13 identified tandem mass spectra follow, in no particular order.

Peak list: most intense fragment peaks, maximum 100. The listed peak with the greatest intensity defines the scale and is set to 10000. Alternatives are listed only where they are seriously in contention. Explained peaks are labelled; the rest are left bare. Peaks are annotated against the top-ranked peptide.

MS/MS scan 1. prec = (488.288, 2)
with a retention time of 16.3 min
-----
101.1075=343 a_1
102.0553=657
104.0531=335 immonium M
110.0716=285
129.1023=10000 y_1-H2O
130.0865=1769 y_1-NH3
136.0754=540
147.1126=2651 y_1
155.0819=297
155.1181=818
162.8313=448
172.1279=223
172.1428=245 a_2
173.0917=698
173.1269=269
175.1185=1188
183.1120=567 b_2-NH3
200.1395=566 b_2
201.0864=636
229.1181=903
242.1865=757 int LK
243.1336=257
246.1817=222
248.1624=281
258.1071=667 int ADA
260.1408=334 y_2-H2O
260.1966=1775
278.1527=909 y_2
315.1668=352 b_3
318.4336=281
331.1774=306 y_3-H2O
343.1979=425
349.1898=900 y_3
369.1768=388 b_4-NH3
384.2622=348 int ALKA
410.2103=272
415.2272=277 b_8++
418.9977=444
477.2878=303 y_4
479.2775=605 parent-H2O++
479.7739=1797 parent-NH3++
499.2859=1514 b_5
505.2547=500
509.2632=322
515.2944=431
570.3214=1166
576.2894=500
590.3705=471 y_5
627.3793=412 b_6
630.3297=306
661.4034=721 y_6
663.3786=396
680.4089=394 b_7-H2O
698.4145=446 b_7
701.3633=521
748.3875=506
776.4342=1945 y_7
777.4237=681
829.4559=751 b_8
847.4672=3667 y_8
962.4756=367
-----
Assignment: KADALKAMK (confidence 99%)
PTMs: none
Measured neutral mass: 974.561 Da
Stretches of unproven order: none

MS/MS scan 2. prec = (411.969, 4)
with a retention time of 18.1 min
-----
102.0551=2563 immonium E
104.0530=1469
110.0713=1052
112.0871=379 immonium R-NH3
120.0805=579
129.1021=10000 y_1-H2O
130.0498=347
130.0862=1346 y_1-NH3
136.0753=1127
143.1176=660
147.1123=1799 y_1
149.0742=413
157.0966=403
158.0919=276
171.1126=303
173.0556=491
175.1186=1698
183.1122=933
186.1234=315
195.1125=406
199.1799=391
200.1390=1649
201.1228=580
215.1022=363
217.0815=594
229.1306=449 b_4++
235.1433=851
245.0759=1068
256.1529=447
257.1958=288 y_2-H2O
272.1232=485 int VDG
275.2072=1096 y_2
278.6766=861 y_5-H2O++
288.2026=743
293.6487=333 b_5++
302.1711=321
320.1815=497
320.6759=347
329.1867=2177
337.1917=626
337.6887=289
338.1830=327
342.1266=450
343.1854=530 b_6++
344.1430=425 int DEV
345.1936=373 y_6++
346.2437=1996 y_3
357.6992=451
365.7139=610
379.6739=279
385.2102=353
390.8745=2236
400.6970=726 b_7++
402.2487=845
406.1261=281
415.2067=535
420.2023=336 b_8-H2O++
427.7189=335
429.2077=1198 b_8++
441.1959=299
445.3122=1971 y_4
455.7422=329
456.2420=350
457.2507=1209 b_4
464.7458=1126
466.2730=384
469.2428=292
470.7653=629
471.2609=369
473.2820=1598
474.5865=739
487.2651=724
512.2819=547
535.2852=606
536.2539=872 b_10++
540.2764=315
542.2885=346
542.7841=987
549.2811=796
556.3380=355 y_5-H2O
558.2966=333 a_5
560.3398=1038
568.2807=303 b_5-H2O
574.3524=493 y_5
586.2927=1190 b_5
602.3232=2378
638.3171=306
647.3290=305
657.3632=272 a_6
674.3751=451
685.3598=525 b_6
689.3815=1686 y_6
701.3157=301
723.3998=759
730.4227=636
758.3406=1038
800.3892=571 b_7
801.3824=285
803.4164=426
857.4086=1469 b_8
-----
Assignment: RKGDEVDGVDEVAKK (confidence 99%)
PTMs: none
Measured neutral mass: 1643.847 Da
Stretches of unproven order: R1-D4

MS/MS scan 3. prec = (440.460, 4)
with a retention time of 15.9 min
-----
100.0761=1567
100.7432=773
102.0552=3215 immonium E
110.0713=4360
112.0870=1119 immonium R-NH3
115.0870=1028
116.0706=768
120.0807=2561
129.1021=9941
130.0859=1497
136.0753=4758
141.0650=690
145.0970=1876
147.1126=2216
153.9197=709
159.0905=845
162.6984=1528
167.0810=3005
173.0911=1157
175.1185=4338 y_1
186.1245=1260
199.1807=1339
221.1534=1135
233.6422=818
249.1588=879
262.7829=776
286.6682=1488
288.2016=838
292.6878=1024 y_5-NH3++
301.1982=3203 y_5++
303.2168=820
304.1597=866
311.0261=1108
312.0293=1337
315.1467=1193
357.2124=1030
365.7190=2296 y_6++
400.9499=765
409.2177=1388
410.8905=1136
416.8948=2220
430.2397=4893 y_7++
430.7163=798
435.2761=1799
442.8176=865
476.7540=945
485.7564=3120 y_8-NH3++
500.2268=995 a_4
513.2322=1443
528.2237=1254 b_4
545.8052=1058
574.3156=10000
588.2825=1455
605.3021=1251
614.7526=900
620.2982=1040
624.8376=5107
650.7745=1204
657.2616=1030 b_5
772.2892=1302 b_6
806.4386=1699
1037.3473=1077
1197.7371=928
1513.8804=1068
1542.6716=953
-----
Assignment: (pyro)-QMREEDQEEAAKRR (confidence 99%)
PTMs: cyclisation to pyroglutamate on the N-terminus
Measured neutral mass: 1757.811 Da
Stretches of unproven order: Q1-E4, A10-R13

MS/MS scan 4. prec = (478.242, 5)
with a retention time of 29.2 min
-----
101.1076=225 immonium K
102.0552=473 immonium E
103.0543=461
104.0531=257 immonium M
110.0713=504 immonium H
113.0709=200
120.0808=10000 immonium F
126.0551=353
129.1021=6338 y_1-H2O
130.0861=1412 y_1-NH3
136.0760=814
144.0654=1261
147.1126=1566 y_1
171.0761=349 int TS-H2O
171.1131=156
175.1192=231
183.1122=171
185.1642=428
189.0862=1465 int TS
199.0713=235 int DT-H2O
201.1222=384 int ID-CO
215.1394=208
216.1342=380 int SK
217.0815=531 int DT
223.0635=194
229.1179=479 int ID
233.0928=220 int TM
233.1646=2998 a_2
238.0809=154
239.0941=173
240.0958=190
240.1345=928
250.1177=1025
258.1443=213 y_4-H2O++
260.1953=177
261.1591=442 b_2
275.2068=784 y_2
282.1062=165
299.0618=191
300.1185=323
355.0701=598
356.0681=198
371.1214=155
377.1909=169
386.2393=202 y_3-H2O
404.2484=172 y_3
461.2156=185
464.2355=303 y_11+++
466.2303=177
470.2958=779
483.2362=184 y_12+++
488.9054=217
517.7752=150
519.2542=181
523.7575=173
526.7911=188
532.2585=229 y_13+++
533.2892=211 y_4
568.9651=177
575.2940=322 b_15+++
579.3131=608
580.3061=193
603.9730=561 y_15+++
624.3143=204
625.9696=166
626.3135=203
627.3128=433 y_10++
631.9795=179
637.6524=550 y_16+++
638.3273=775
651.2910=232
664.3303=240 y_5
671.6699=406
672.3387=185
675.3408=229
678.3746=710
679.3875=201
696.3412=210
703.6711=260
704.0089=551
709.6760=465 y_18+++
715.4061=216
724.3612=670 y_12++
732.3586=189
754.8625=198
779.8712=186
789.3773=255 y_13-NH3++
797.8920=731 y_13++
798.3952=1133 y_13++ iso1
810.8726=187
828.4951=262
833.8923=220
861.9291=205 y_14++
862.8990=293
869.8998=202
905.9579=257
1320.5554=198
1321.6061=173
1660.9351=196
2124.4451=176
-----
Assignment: FIDTTSKFGHGRFQTMEEKK (confidence 99%)
PTMs: none
Measured neutral mass: 2386.174 Da
Stretches of unproven order: F1-I2, D3-T4, G11-T15

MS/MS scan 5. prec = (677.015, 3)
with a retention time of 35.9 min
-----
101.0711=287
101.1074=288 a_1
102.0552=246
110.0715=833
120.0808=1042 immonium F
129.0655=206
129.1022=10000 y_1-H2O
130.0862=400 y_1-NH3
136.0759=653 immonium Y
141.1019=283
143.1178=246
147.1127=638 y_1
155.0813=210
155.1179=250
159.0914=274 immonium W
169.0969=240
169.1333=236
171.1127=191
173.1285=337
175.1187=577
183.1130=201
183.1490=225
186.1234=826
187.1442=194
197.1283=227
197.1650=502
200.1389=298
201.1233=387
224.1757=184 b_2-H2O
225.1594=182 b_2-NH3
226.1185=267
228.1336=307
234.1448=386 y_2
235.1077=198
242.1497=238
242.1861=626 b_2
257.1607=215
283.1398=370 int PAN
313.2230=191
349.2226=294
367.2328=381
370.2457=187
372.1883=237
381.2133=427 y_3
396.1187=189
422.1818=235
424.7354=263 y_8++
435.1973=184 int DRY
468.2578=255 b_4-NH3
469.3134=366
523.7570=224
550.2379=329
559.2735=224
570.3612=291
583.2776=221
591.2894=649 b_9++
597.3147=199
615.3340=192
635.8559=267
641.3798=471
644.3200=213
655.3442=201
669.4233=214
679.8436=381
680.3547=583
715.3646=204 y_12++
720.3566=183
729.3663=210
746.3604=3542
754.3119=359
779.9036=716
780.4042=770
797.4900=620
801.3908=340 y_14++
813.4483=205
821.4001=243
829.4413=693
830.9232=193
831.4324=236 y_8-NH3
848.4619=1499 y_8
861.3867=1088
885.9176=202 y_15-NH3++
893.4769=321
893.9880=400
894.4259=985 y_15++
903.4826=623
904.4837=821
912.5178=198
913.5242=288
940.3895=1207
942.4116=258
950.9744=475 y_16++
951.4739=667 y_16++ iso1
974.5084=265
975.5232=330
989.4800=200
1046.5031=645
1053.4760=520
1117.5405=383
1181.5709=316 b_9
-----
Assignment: KLWGDRYFDPANGKFSK (confidence 99%)
PTMs: none
Measured neutral mass: 2028.023 Da
Stretches of unproven order: G4-D5, R6-D9, P10-K14

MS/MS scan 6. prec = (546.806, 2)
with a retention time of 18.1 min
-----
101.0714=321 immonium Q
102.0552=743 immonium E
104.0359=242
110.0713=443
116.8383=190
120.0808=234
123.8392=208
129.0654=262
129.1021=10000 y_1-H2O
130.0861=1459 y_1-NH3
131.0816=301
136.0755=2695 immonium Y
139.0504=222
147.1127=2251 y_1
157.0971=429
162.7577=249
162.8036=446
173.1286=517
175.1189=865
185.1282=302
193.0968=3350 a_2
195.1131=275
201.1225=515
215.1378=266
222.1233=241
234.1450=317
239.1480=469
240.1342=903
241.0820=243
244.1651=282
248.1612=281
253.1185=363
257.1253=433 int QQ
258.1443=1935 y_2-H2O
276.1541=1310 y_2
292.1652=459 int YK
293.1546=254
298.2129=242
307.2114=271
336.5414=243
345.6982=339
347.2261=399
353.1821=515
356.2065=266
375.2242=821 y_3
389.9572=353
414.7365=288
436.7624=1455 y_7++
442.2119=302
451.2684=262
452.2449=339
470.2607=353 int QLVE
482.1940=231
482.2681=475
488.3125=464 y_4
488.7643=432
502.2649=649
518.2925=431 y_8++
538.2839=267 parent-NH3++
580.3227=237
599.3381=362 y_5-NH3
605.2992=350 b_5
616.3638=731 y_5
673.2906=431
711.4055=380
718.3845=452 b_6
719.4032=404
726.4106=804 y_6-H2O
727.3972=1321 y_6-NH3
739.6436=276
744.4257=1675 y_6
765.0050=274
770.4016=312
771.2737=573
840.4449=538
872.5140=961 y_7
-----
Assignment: GYKQQLVEK (confidence 99%)
PTMs: none
Measured neutral mass: 1091.597 Da
Stretches of unproven order: none

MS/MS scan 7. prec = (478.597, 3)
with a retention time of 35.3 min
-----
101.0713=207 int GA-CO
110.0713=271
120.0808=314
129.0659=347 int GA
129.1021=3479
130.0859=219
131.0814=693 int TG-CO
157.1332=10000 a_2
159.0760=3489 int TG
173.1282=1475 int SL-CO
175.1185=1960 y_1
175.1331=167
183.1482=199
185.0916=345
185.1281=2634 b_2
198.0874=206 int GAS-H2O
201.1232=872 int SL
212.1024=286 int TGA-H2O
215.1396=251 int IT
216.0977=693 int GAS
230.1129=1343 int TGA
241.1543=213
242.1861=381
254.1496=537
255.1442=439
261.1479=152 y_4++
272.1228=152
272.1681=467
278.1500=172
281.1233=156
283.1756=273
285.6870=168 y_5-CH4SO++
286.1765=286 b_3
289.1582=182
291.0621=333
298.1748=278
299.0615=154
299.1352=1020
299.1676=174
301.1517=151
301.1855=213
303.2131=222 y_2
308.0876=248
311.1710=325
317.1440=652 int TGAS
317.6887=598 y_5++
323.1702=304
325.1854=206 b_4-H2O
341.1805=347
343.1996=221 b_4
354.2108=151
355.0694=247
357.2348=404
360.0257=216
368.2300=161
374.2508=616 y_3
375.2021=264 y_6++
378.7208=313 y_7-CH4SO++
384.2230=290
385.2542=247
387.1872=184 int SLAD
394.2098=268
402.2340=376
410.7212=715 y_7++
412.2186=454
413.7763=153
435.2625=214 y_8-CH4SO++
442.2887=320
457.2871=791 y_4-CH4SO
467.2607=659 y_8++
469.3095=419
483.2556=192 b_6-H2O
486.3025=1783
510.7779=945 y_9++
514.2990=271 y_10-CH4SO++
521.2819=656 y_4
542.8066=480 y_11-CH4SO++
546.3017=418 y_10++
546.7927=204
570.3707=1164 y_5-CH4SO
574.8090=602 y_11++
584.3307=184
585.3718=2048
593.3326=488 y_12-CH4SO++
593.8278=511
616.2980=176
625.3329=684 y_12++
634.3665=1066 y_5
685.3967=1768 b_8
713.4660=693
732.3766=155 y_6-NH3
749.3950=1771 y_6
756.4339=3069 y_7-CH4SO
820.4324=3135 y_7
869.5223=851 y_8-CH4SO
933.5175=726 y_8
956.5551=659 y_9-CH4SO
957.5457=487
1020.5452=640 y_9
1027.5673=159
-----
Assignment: AITGASLADIM(ox)AKR (confidence 99%)
PTMs: oxidation on M11
Measured neutral mass: 1432.769 Da
Stretches of unproven order: A1-I2

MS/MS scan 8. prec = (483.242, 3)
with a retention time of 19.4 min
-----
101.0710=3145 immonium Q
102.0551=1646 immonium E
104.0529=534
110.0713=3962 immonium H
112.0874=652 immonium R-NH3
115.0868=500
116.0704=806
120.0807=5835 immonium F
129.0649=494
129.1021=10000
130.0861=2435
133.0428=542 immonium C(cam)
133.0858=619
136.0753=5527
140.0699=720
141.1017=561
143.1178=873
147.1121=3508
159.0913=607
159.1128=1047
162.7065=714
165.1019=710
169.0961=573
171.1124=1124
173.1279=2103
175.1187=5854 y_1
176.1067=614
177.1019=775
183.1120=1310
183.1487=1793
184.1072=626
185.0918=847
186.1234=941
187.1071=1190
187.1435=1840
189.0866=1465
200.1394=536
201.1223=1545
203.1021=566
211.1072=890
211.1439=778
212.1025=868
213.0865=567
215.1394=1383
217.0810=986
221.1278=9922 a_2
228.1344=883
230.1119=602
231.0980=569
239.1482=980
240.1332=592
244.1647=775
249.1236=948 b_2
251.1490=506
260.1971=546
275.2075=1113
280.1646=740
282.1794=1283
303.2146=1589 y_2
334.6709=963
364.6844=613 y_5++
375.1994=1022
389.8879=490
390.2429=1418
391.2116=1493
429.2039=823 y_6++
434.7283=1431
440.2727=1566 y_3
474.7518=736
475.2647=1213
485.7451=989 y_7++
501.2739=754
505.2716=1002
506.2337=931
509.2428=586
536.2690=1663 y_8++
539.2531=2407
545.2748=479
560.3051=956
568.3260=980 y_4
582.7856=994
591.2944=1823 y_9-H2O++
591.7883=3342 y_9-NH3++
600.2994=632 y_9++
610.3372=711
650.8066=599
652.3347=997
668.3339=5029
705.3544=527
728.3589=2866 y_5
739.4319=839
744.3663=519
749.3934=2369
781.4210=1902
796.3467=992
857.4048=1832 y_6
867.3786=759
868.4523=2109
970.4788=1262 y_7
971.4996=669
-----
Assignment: TFQTLEC(cam)QHKR (confidence 99%)
PTMs: carbamidomethylation on C7
Measured neutral mass: 1446.704 Da
Stretches of unproven order: T1-F2

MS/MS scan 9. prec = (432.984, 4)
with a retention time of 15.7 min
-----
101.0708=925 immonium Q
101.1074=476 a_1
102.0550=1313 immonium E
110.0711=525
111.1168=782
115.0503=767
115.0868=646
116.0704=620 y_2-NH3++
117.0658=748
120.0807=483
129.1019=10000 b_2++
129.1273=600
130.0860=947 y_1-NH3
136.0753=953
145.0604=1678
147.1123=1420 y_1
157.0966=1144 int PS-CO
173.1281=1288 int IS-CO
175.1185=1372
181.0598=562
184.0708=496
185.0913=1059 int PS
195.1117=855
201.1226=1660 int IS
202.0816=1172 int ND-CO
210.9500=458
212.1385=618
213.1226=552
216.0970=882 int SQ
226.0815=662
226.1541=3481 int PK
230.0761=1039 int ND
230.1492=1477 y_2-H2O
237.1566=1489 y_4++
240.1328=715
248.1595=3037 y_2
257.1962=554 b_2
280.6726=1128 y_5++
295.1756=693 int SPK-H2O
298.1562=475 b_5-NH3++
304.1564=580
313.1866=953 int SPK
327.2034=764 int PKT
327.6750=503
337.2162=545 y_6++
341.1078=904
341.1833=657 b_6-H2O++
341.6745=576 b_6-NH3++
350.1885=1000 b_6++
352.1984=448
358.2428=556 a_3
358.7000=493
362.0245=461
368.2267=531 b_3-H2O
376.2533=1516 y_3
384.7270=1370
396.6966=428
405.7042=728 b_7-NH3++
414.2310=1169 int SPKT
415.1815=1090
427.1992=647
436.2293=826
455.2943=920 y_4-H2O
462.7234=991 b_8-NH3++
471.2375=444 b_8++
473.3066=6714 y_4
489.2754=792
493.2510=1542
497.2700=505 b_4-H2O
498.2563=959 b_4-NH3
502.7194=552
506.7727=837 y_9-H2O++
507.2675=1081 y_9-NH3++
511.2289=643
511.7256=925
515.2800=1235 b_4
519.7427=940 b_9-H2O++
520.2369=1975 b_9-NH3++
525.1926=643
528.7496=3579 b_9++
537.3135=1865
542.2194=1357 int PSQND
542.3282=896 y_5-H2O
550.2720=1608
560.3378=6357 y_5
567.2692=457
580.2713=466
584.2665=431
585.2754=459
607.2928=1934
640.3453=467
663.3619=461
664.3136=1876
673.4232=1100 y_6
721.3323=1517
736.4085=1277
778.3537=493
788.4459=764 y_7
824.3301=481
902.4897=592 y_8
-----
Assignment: KKEEPSQNDISPKTK (confidence 99%)
PTMs: none
Measured neutral mass: 1727.907 Da
Stretches of unproven order: P5-S6

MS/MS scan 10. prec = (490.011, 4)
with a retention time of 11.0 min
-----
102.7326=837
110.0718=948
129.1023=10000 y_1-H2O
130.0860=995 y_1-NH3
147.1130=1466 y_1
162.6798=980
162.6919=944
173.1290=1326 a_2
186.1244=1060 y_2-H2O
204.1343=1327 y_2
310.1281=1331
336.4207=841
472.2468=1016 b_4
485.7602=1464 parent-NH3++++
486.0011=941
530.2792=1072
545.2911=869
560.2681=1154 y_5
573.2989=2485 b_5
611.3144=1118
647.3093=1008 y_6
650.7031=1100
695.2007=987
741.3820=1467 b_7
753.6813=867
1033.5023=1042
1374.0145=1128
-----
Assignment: SIRDTPAKNAQKSNQNGK (confidence 90%)
PTMs: none
Measured neutral mass: 1956.015 Da
Stretches of unproven order: S1-D4, P6-A7, K8-K12, N14-N16

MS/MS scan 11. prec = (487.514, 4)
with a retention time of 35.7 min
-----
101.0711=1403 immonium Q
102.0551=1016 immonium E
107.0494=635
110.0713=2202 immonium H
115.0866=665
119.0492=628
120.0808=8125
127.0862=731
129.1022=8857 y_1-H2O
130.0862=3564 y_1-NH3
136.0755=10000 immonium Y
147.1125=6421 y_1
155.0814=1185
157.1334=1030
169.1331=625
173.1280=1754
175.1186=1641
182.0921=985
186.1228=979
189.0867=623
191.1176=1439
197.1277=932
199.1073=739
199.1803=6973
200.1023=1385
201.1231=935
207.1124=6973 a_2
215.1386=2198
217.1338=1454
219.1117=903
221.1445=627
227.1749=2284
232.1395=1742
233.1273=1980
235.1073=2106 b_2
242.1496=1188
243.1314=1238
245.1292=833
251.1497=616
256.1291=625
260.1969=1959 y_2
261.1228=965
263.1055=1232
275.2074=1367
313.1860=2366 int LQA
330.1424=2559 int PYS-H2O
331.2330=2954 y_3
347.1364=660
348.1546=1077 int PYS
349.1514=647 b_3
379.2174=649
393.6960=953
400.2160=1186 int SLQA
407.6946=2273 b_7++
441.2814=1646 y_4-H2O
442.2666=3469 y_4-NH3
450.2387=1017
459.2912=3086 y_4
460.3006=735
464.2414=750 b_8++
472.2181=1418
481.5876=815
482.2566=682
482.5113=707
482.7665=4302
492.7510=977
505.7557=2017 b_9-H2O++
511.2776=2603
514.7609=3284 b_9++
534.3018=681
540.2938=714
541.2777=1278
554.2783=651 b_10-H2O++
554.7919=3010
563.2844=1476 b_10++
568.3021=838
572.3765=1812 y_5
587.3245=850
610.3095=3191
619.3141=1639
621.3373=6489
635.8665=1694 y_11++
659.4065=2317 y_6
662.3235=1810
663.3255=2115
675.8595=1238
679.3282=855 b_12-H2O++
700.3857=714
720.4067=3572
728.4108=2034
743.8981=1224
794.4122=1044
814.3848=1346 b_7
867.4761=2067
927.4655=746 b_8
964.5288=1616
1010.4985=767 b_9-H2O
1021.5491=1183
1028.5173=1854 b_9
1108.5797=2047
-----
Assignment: AYNKEAHLTPYSLQAIK (confidence 99%)
PTMs: none
Measured neutral mass: 1946.027 Da
Stretches of unproven order: A1-Y2, K4-A6

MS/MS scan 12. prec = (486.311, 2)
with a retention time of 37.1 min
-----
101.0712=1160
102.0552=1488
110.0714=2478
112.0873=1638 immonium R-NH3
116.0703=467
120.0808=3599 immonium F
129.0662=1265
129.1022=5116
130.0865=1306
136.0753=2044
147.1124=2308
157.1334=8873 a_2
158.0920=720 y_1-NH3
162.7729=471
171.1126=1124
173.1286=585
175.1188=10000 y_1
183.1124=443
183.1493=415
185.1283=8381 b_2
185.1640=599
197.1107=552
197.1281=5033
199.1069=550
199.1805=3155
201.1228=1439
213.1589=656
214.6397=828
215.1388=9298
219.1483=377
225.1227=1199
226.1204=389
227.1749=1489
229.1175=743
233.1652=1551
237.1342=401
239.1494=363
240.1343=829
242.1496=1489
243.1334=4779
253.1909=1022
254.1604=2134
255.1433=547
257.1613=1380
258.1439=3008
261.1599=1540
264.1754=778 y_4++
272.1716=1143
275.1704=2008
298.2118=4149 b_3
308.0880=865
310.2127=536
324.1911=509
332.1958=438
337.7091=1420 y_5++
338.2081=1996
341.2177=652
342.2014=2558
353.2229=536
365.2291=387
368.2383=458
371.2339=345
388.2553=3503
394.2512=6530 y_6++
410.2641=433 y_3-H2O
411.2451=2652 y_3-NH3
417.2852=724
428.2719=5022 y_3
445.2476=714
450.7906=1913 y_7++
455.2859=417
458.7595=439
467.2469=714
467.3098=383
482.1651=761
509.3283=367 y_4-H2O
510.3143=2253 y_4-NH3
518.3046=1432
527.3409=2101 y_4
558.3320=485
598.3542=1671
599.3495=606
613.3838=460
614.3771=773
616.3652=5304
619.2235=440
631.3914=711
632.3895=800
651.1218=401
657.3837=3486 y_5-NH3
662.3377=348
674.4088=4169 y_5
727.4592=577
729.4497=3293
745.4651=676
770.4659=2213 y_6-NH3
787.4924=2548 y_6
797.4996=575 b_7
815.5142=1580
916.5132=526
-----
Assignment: ALLFVPRR (confidence 95%)
PTMs: none
Measured neutral mass: 970.607 Da
Stretches of unproven order: P6-R7

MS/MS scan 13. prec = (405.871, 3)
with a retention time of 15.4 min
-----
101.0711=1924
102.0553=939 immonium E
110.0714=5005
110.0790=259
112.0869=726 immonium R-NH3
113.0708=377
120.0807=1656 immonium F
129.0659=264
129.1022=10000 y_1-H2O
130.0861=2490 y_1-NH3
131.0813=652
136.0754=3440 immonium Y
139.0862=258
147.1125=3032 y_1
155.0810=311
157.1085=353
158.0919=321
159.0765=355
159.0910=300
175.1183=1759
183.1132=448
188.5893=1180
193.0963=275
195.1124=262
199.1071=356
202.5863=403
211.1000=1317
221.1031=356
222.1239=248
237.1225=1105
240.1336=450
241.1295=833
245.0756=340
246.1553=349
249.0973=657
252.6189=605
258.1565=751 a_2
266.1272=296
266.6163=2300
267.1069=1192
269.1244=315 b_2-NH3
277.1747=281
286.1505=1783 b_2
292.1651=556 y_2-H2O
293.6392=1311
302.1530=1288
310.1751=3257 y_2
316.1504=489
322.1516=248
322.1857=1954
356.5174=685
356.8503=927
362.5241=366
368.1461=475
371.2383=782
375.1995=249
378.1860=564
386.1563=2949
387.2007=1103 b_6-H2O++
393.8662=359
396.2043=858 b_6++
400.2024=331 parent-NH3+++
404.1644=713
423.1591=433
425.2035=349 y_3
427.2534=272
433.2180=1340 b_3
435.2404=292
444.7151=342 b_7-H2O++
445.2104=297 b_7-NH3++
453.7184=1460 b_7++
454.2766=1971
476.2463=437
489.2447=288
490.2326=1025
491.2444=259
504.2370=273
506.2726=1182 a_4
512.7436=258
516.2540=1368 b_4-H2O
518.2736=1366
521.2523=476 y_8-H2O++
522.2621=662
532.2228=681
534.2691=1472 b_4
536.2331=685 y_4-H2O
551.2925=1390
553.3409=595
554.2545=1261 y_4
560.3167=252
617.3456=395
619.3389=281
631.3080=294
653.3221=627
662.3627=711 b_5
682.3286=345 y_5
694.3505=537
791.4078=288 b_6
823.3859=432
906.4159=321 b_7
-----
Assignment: REFTKEDYK (confidence 99%)
PTMs: none
Measured neutral mass: 1214.591 Da
Stretches of unproven order: R1-E2

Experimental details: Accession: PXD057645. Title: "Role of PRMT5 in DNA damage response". The sample is from Homo sapiens. The study examines PRMT5, a symmetric arginine dimethyltransferase, and its interacting nuclear and mitochondrial proteins in human cells, and evaluates arginine methylation of these partners. Experimental condition: treatment: untreated. The proteins had been digested by trypsin. Instrument used: Orbitrap Exploris 240. Fragmentation used: HCD.